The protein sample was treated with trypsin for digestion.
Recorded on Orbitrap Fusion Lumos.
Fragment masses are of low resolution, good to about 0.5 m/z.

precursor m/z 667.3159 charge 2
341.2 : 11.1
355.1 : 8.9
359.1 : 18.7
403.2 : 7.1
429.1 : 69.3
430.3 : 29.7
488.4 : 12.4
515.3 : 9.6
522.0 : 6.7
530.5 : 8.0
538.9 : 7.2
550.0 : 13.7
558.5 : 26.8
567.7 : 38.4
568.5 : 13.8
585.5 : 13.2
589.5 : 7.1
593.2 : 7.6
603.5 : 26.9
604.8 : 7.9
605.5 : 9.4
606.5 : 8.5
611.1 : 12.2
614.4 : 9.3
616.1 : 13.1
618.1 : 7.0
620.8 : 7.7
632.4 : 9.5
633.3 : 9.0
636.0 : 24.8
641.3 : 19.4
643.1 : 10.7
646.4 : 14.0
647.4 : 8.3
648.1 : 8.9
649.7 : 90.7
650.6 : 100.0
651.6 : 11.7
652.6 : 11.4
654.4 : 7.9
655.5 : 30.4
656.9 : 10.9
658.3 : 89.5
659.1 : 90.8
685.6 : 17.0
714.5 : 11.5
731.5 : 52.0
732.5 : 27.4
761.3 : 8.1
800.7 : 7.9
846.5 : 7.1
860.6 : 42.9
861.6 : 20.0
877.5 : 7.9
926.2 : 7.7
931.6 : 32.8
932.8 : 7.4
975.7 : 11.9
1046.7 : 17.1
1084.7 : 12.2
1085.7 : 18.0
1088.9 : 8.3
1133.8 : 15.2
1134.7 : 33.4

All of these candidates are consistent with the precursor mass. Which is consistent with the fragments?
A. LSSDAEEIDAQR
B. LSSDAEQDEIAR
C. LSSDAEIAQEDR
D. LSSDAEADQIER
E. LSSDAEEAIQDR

B, i.e. LSSDAEQDEIAR.

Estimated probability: 0.99
What each peak is: 403.2 b4; 488.4 y4; 567.7 y10^2; 585.5 b6-H2O or y5-H2O; 603.5 y5 or b6; 611.1 y11^2; 658.3 precursor-H2O^2; 714.5 y6-NH3 or b7-NH3; 731.5 y6; 732.5 y6 13C; 846.5 b8; 860.6 y7; 861.6 y7 13C; 931.6 y8; 932.8 y8 13C; 1046.7 y9